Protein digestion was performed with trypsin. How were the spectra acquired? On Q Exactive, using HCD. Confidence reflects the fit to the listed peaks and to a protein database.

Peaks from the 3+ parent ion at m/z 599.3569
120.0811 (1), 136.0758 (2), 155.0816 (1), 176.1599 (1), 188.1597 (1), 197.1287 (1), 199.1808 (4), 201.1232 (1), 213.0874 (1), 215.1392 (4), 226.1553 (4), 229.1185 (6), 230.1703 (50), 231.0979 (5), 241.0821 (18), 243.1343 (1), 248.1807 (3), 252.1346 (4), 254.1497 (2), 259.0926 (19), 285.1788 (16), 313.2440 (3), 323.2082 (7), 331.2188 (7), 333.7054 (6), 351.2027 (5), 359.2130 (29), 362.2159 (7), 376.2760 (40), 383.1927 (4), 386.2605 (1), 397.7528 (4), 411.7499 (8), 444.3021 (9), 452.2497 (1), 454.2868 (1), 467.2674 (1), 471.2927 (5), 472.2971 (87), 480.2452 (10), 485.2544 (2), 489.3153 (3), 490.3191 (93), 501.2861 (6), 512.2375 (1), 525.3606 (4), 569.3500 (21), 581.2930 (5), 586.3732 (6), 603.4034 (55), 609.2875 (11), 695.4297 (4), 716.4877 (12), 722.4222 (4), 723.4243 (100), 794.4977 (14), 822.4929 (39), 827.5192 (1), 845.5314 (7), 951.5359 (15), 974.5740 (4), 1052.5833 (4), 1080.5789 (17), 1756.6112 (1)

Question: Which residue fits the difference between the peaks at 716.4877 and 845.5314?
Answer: Here the gap is 129.0437, a match for glutamate (E) with its residue mass of 129.0426.

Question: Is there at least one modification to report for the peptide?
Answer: Yes, it is modified: a TMT 6/10/11-plex tag on the N-terminus and a TMT 6/10/11-plex tag on K12.

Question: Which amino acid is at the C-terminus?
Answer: Lysine, written K.

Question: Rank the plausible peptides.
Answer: (+229.16)-ELPPGVEELLNK(+229.16)
Est. probability: 0.99

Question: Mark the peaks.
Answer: 723.4243 is b5, 490.3191 is y2, 472.2971 is b2, 603.4034 is y3, 230.1703 is intact tag, 376.2760 is y1, 822.4929 is b6, 359.2130 is b1, 569.3500 is b3, 259.0926 is internal-EE, 241.0821 is internal-EE-H2O, 1080.5789 is b8, 951.5359 is b7, 794.4977 is a6, 716.4877 is y4, 609.2875 is internal-PPGVEE, 480.2452 is internal-PPGVE, 444.3021 is a2, 845.5314 is y5, 331.2188 is a1, 586.3732 is y3-NH3, 229.1185 is internal-VE, 351.2027 is internal-PPGV, 231.0979 is internal-EE-CO, 252.1346 is internal-PPG, 974.5740 is y6, 695.4297 is a5, 1052.5833 is a8, 215.1392 is internal-EL-CO, 383.1927 is internal-PGVE, 254.1497 is internal-PGV, 201.1232 is internal-VE-CO, 512.2375 is internal-PGVEE, 454.2868 is b2-H2O, 827.5192 is y5-H2O, 243.1343 is internal-EL, 155.0816 is internal-PG

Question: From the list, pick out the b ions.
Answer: b1, b2, b3, b5, b6, b7 and b8.

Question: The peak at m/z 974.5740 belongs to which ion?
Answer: Peak at m/z 974.5740, assigned y6: the last 6 residues (EELLNK), charge 1+.